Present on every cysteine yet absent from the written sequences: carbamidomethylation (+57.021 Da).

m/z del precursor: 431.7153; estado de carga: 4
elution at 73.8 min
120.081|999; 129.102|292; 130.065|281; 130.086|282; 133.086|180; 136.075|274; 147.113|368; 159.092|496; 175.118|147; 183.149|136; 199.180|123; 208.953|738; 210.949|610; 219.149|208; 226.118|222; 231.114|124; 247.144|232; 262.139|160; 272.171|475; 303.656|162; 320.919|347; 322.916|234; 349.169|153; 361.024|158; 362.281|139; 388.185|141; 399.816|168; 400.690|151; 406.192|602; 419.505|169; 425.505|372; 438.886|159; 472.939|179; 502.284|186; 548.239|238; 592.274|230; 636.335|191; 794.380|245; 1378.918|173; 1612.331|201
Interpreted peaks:
* 147.113 = y(1)
* 262.139 = y(2)
* 349.169 = y(3)
* 406.192 = y(4)
* 592.274 = y(5)
* 247.144 = b(2)
* 794.380 = b(6)
* 129.102 = y(1)-H2O
* 130.086 = y(1)-NH3
* 388.185 = y(4)-H2O
* 219.149 = a(2)
* 548.239 = int. IHCH
* 120.081 = F immonium
* 159.092 = W immonium
Proposed peptide: FVIHCHIPQWGSDK
Estimated confidence: almost certain, 99%
Modified residues: only the fixed ones; Formula: C79H114N22O20S; Calculated mass: 1722.8300 Da; Error: +1.2 ppm; Backbone bonds with an ion: 7 of 13; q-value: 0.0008; Protein: Core histone macro-H2A.2 (Macroh2a2, Q8CCK0); Position in protein: 272-285; Protein's organism: Mus musculus; Order not shown by the fragments: F1-V2, I3-H6, I7-Q9

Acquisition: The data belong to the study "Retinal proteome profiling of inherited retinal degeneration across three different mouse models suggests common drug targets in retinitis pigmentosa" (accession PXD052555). The sample is from Mus musculus. Recorded for this sample: material: retina; genotype: wild type; health: healthy; time: postnatal day 38; setting: dark rearing to postnatal day 28, then cyclic light rearing for 9 days; sex: male. The digesting enzyme was trypsin. Acquisition details: instrument Q Exactive, fragmentation HCD.